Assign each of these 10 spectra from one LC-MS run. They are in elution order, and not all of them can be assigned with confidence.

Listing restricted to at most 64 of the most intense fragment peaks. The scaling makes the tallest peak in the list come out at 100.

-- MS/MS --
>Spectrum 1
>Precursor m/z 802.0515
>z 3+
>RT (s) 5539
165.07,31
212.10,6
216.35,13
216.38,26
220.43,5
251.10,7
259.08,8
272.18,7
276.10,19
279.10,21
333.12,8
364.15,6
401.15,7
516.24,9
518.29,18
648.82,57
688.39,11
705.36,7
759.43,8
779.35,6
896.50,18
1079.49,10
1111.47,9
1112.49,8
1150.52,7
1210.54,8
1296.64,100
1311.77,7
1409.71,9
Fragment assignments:
518.29: y5+
688.39: y7+
759.43: y8+
896.50: y9+
1296.64: y13+
648.82: y13++
1409.71: y14+
705.36: y14++
276.10: b2+
333.12: b3+
212.10: b2-CH4SO+
259.08: b2-NH3+
401.15: PGMD internal
516.24: DTLW internal
Peptide: M(ox)QGFDTLWLPGMDHAGIATQAK
Estimated confidence: 0.90
Monoisotopic mass: 2403.1351 Da; Precursor error: -1.0 ppm; Stretches of unproven order: M1-Q2, F4-W8, P10-D13, G16-I17, A18-K22

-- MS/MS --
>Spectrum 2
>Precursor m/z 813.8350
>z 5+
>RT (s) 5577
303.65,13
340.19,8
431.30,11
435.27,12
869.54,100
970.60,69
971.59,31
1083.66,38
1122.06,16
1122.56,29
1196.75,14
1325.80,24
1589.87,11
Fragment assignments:
431.30: y4+
869.54: y8+
435.27: y8++
970.60: y9+
1083.66: y10+
1196.75: y11+
1325.80: y12+
340.19: PEL internal
Peptide: AVVGGNAFSHESGIHQDGFLKNPLTYEIITPELVGVKK
Estimated confidence: 0.60
Runners-up: something else (0.40)

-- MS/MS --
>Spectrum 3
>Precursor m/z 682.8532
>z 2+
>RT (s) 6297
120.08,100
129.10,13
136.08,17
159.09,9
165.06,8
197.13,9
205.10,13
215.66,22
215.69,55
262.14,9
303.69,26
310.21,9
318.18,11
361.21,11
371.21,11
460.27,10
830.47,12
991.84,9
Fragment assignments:
262.14: y2+
361.21: y3+
460.27: y4+
830.47: y7+
205.10: b2+
129.10: y1-H2O+
371.21: AWL internal
120.08: Imm-F
159.09: Imm-W
Peptide: FGSGWAWLVVDK
Estimated confidence: 0.90
Monoisotopic mass: 1363.6925 Da; Precursor error: -0.5 ppm; Stretches of unproven order: F1-G2, S3-W5, A6-L8, D11-K12

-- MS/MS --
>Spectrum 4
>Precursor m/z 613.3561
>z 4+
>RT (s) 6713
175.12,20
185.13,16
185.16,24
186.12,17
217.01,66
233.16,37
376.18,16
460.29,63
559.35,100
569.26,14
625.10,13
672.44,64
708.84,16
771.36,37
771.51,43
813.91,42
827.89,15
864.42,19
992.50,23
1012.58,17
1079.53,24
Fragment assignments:
175.12: y1+
460.29: y4+
559.35: y5+
672.44: y6+
771.51: y7+
376.18: b3+
1012.58: b9+
186.12: y3-H2O++
233.16: a2+
569.26: PTSPDA internal
Peptide: FLDIKAPNLPTSPDAVVIVATIR
Estimated confidence: 0.90
Monoisotopic mass: 2449.3944 Da; Precursor error: +0.3 ppm; Stretches of unproven order: F1-D3, I4-L9, P10-V16, A20-I22

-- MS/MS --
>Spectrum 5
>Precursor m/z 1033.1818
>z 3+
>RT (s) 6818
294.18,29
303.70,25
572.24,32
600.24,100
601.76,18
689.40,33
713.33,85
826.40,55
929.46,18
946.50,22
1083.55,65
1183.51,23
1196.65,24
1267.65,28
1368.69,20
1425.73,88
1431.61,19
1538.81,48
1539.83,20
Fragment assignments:
294.18: y2+
689.40: y6+
946.50: y8+
1083.55: y9+
1196.65: y10+
1425.73: y13+
1538.81: y14+
600.24: b5+
713.33: b6+
826.40: b7+
1431.61: b13+
929.46: y8-NH3+
1183.51: b11-H2O+
572.24: a5+
Peptide: DAFEHILC(cam)GASMVQIGTALHQEGPQIFK
Estimated confidence: 0.90
Monoisotopic mass: 3096.5161 Da; Precursor error: +2.4 ppm; Stretches of unproven order: D1-H5, C8-V13, G16-A18, Q21-E22, G23-I26, F27-K28

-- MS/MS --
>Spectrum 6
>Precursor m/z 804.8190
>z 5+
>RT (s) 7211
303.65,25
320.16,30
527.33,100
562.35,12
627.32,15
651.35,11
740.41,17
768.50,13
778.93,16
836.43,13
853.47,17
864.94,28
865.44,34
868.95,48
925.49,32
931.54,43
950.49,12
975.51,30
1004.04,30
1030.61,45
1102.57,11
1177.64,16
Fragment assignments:
527.33: y5+
768.50: y7+
562.35: y11++
778.93: y15++
836.43: y16++
864.94: y17++
627.32: b5+
740.41: b6+
853.47: b7+
868.95: b14++
925.49: b15++
1102.57: b20-NH3++
Peptide: QRQDVILFIDEIHEIVGAGSAGDGNM(ox)DAGNILKPALAR
Estimated confidence: 0.90
Monoisotopic mass: 4019.0535 Da; Precursor error: +1.3 ppm; Stretches of unproven order: Q1-V5, F8-E14, V16-A21, G24-D27, A28-I31, L32-K33, P34-R38

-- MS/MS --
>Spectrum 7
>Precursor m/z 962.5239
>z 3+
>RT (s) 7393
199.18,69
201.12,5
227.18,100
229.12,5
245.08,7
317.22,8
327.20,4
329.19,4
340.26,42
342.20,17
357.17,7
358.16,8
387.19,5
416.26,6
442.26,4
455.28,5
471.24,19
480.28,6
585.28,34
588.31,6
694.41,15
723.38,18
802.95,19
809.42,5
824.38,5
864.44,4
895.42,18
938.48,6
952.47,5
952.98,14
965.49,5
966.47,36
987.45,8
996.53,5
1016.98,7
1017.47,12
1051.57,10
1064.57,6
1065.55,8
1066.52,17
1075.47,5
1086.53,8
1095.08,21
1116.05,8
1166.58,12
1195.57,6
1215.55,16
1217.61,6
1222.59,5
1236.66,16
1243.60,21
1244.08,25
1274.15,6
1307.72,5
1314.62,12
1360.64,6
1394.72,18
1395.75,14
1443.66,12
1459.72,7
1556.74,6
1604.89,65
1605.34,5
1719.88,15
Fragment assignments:
317.22: y3+
480.28: y4+
694.41: y6+
938.48: y8+
1051.57: y9+
1236.66: y11+
1307.72: y12+
1604.89: y15+
802.95: y15++
1095.08: y21++
227.18: b2+
340.26: b3+
199.18: a2+
201.12: IS internal
229.12: LD internal
245.08: DE internal
342.20: LLD internal
357.17: PTSA internal
358.16: LDE internal
387.19: SALD internal
455.28: ILLD internal
471.24: LLDE internal
585.28: PTSALD internal
Peptide: IILLDEPTSALDPISAGKIEDTLYGLK
Estimated confidence: 0.90
Monoisotopic mass: 2884.5685 Da; Precursor error: -6.5 ppm; Stretches of unproven order: L4-E6, P7-D12, P13-S15, G17-K18, E20-D21, T22-L23, G25-K27

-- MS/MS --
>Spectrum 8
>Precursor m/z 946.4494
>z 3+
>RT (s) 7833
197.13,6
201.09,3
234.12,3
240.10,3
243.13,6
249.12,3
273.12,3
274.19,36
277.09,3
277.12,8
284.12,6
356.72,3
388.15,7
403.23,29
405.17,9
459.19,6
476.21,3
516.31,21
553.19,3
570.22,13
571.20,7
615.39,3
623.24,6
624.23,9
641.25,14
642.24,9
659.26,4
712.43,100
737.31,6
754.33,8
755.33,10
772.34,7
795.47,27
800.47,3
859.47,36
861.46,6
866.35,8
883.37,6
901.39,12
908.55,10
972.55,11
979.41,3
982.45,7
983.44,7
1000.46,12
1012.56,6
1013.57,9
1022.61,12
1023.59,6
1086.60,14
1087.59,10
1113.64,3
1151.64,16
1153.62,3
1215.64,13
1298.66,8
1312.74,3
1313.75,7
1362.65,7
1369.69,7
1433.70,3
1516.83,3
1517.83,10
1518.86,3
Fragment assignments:
274.19: y2+
403.23: y3+
516.31: y4+
615.39: y5+
712.43: y6+
356.72: y6++
859.47: y7+
972.55: y8+
1086.60: y9+
1215.64: y10+
1433.70: y12+
201.09: b2+
659.26: b7+
772.34: b8+
901.39: b9+
1000.46: b10+
795.47: y7-CH4SO+
908.55: y8-CH4SO+
1151.64: y10-CH4SO+
284.12: b3-H2O+
570.22: b6-H2O+
571.20: b6-NH3+
641.25: b7-H2O+
642.24: b7-NH3+
754.33: b8-H2O+
755.33: b8-NH3+
883.37: b9-H2O+
982.45: b10-H2O+
983.44: b10-NH3+
197.13: PV internal
243.13: LE internal
249.12: FE-CO internal
273.12: TGN internal
277.09: M(ox)E internal
277.12: FE internal
388.15: TGND internal
405.17: FEQ internal
476.21: FEQA internal
Peptide: EATGNDALEVFEQAM(ox)ENIM(ox)PVLEVR
Estimated confidence: 0.99
Monoisotopic mass: 2836.3259 Da; Precursor error: +0.2 ppm; Stretches of unproven order: E1-A2, T3-A7, F11-Q13, A14-M15, V24-R25

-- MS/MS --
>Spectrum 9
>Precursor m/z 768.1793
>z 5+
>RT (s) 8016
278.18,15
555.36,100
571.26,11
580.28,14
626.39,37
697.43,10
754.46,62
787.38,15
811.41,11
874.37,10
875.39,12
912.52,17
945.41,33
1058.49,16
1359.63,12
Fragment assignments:
555.36: y5+
278.18: y5++
626.39: y6+
697.43: y7+
754.46: y8+
912.52: y10+
874.37: b8+
945.41: b9+
1058.49: b10+
580.28: b11++
1359.63: b13+
787.38: b15++
571.26: b11-H2O++
Peptide: KAAEESEEALTEALTGADMVFITAGMGGGSGTGAAPVIAR
Estimated confidence: 0.90
Monoisotopic mass: 3835.8608 Da; Precursor error: -0.2 ppm; Stretches of unproven order: K1-E8, E12-A13, L14-T15, G16-S30, G31-T32, P36-R40

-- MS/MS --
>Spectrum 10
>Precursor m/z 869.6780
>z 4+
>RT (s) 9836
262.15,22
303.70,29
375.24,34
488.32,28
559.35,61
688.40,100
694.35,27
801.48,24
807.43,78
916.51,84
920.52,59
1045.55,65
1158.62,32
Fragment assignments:
262.15: y2+
375.24: y3+
488.32: y4+
559.35: y5+
688.40: y6+
801.48: y7+
916.51: y8+
1045.55: y9+
1158.62: y10+
694.35: b6+
807.43: b7+
920.52: b8+
Peptide: LNHVETLILDEADEM(ox)LNM(ox)GFLEDIEAIISR
Estimated confidence: 0.90
Monoisotopic mass: 3474.6898 Da; Precursor error: -2.0 ppm; Stretches of unproven order: L1-T6, L9-F20, S29-R30

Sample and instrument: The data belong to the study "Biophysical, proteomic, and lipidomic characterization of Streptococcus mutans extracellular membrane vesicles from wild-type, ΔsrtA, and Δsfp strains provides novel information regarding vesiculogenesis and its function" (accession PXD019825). Organism: Streptococcus mutans serotype C. Experimental condition: material: cytoplasmic membrane; medium: Terleckyj defined medium; genotype: sfp deletion. Proteolytic enzyme: trypsin. The instrument used was Q Exactive HF.